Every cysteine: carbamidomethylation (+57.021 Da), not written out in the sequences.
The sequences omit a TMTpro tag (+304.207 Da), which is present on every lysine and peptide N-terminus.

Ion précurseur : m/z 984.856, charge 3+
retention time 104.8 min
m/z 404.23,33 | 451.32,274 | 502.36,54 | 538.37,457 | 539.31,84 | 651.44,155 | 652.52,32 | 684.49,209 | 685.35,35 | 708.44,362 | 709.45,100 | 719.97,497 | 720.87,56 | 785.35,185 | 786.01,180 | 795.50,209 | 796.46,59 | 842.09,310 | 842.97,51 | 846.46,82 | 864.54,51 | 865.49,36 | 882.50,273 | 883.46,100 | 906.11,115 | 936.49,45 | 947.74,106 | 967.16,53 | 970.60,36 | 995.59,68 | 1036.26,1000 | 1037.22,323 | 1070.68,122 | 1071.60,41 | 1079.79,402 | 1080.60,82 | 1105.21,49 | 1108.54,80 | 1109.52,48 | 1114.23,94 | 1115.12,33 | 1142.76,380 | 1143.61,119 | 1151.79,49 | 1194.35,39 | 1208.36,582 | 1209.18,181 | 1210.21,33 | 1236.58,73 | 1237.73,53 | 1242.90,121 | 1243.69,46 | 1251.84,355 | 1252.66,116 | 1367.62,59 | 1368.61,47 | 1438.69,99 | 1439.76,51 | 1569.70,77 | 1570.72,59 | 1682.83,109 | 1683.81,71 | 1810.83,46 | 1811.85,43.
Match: VAM(+15.99)QDATAQMAMLQFISSGLSK [confident]
Formula: C115[13C]14H216N28[15N]4O39S3 | Calculated mass: 2951.5416 Da | Share of listed intensity explained: 83% | Bond coverage: 16 of 21 | From protein: Aconitate hydratase, mitochondrial (ACO2, Q99798) | Protein positions: 96-117 | Species: Homo sapiens | Measured neutral mass: 2951.546 Da
What each peak is:
b1: 404.23
y1: 451.32
y2: 538.37
y2+i: 539.31
y3: 651.44
y3+i: 652.52
b10²⁺: 684.49
y4: 708.44
y4+i: 709.45
b11²⁺: 719.97
b12²⁺: 785.35
y5: 795.50
y5+i: 796.46
b13²⁺: 842.09
y6-H2O: 864.54
y6: 882.50
y6+i: 883.46
b14²⁺: 906.11
b6: 936.49
b15-H2O²⁺: 970.60
y7: 995.59
b16²⁺: 1036.26
b17-H2O²⁺: 1070.68
b17²⁺: 1079.79
b8: 1108.54
b8+i: 1109.52
b18-H2O²⁺: 1114.23
y8: 1142.76
y8+i: 1143.61
b19²⁺: 1151.79
b20²⁺: 1208.36
b9: 1236.58
b9+i: 1237.73
b21-H2O²⁺: 1242.90
b21²⁺: 1251.84
b10: 1367.62
b10+i: 1368.61
b11: 1438.69
b11+i: 1439.76
b12: 1569.70
b12+i: 1570.72
b13: 1682.83
b13+i: 1683.81
b14: 1810.83
b14+i: 1811.85

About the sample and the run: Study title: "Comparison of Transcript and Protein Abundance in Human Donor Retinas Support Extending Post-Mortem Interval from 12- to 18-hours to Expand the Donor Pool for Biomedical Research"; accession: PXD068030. Organism: Homo sapiens. Retina punches were lysed in SDS/TEAB by bead beating and sonication, then S-Trap trypsin digested and TMTpro 16-plex labelled. The mixture was split into 20 online high-pH fractions, then run on low-pH 140-min RP LC on an Orbitrap Eclipse with SPS-MS3. Experimental condition: material: retina (macular punch inferior to fovea); mixed in multiplex: post-mortem interval 12 h and 18 h, 7 donors; fraction: high pH fraction 35% acetonitrile. The proteins were cleaved with trypsin. Fragmentation by CID; spectra measured on Orbitrap Eclipse. Fragment masses are of low resolution, good to about 0.5 m/z.